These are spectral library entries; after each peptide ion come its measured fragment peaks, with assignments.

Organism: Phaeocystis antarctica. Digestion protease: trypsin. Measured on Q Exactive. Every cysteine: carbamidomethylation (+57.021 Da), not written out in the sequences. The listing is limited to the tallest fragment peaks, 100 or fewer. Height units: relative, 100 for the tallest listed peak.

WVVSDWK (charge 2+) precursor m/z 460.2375
70.066=28.44
70.069=1.43
72.081=41.38 "imm V"
74.060=4.71
84.045=6.89
84.081=22.45 "imm K-NH3"
86.097=86.08
87.055=1.20
88.040=3.78 "imm D"
92.007=3.01
101.071=4.25
101.107=1.18 "imm K"
102.055=5.00
104.053=3.36
110.071=11.85
112.087=1.14
115.086=3.49
116.071=1.41
120.081=100.00
127.086=3.59
129.102=29.35 "y1-H2O"
130.065=12.82
130.086=7.99 "y1-NH3"
132.080=17.09
136.076=10.94
141.102=1.45
143.117=4.58
144.080=1.31
147.112=21.67 "y1"
155.117=1.36
157.133=3.79
158.092=3.52
159.091=58.20 "imm W"
159.112=4.50
170.059=35.79
171.112=1.70
171.149=1.72
173.128=4.75
175.119=12.29
177.086=1.66
177.102=40.60
183.112=3.06
183.148=2.48
184.111=3.69
186.127=10.25
187.071=1.10
187.086=9.44
187.107=4.36
193.098=2.99
196.112=1.17
197.128=3.19
199.143=1.58
199.180=3.35
200.139=6.80
201.122=5.39
205.097=12.66
213.085=1.16
213.138=9.53
215.138=2.87
219.148=2.76
221.091=1.71
221.128=3.73
229.117=1.11
241.133=23.71
241.156=1.37
249.123=1.70
255.145=4.10
258.160=31.15 "a2"
269.127=6.49
272.171=5.26
274.117=3.11
284.124=1.54 "internal VSD-H2O"
286.155=5.07 "b2"
288.170=4.07
288.201=1.39
294.182=5.90
298.153=3.12
302.133=3.55 "internal VSD"
316.164=7.31 "y2-NH3"
320.159=1.43
333.191=27.22 "y2"
343.232=1.14
385.253=3.60
395.227=3.91
403.199=1.23
416.256=1.49
421.205=1.40
448.218=2.87 "y3"
486.299=8.47
488.209=1.67
494.298=1.30
517.241=1.11 "y4-H2O"
535.250=8.69 "y4"
601.330=7.48
634.318=11.35 "y5"
642.366=1.06
692.367=3.88
714.384=5.56
733.390=5.54 "y6"
771.437=5.03
Confidence: 0.99

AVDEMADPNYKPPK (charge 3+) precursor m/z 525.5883
110.071=8.01
113.071=2.90
120.080=7.41
126.054=2.89
127.086=4.40
129.102=56.64 "y1-H2O"
130.086=9.33 "y1-NH3"
136.075=19.09 "imm Y"
143.118=100.00 "a2"
147.112=21.63 "y1"
155.081=3.83
157.096=11.83
157.133=9.72
159.076=6.72
159.091=3.18
159.112=3.88
167.081=8.79
171.112=32.30 "b2"
173.092=3.69
173.128=31.10
175.089=2.81
175.119=25.81
181.060=6.59
183.149=3.74
185.055=2.65
185.092=15.00
185.128=7.07
187.071=10.28
187.107=7.92
199.071=3.33
201.123=8.91
203.084=4.12
211.144=6.97
212.103=18.59
215.102=4.10
217.082=36.23
226.154=3.36 "y2-H2O"
233.094=3.71
244.165=25.93 "y2"
245.076=71.78
245.100=3.24
272.170=3.64
286.140=8.00 "b3"
288.201=7.10
291.165=7.63
292.164=9.66
299.134=7.17
318.112=15.16 "internal MAD"
323.208=8.81 "y3-H2O"
327.130=7.89 "internal DPN"
340.206=2.79
341.217=84.38 "y3"
375.166=10.46 "internal PNY"
376.116=14.72 "internal DEM"
413.231=7.54
413.725=3.73 "y7-NH3²⁺"
415.179=3.23 "b4"
422.238=27.27 "y7²⁺"
447.153=3.56 "internal DEMA"
454.229=13.18
460.232=3.00
468.742=51.42
469.310=8.50 "y4"
479.752=3.60 "y8²⁺"
486.236=3.36
490.194=2.97 "internal DPNY"
503.260=11.38 "internal PNYK"
507.266=2.95
516.291=13.65
545.302=9.22
561.224=3.49
604.320=14.77
605.322=21.79
638.346=7.09
646.318=8.11
660.797=3.37
661.294=9.84
676.356=6.82
678.400=7.95
692.268=3.46
702.825=3.52 "y12²⁺"
714.432=3.93
733.349=2.72
734.371=6.12
746.417=9.53 "y6"
748.410=2.74
752.393=17.26
801.409=3.99
805.377=3.12
839.421=42.82
843.468=40.09 "y7"
848.422=10.34
849.428=16.77
850.420=3.31
865.437=3.04
888.456=2.97
932.426=7.44
936.473=22.79
938.477=3.36
958.498=9.09 "y8"
Confidence: 0.99

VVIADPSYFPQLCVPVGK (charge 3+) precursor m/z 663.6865
141.065=6.84
143.081=7.30
143.118=32.69
147.112=38.21 "y1"
157.097=9.16
157.133=16.74
159.091=15.28
166.085=16.65
167.081=14.61
169.096=14.60
169.133=19.86
171.112=28.69
171.149=55.66 "a2"
173.092=21.19
173.128=38.92
175.118=36.52
183.113=7.11
183.149=15.06
185.091=18.12
185.128=8.70
185.164=61.77
186.123=23.02 "y2-H2O"
187.107=9.11 "y2-NH3"
197.128=16.25
199.107=9.17
199.144=38.18 "b2"
199.180=9.12
201.086=8.86
201.123=33.25
204.133=40.77 "y2"
207.112=9.77
211.143=15.55
213.159=21.26
215.138=18.68
226.118=56.64
228.134=8.22
229.117=29.08
230.114=8.62
234.144=15.69
235.108=17.54
235.144=7.97
242.149=8.53
243.133=8.41
244.164=15.08
249.159=22.91
251.102=100.00
254.148=8.78 "internal PVG"
272.160=6.90
279.097=47.22
282.108=8.50
283.142=42.29
286.138=9.52
300.155=17.82 "internal IAD"
304.129=8.92
305.182=8.19
312.226=9.31 "b3"
313.152=17.70
330.144=22.56 "internal PSY-H2O"
331.159=17.33
336.118=50.59
338.181=7.01
339.201=22.05 "internal PQL"
341.217=15.01
342.202=17.26
348.154=20.61 "internal PSY"
358.158=7.97
400.255=92.68 "y4"
418.265=9.54
454.301=9.11
490.762=8.14 "y9-NH3²⁺"
498.288=14.72 "b5"
499.279=44.41 "y9²⁺"
529.268=7.00
594.288=19.87
598.293=21.12
631.338=30.66
659.354=18.51 "y6"
689.380=6.80
711.265=17.22
729.270=7.51
762.403=18.32
763.416=27.17
772.434=23.63 "y7"
787.436=7.98
788.395=8.09
822.394=6.84
868.525=7.47
875.488=29.69
876.494=44.48
883.464=7.15 "y8-NH3"
886.501=13.75
900.494=6.77 "y8"
997.549=62.11 "y9"
1016.562=17.57
1045.584=15.73
1046.599=17.24
1047.601=26.93
1120.562=7.88
1275.619=22.74
1276.626=25.49
Confidence: 0.99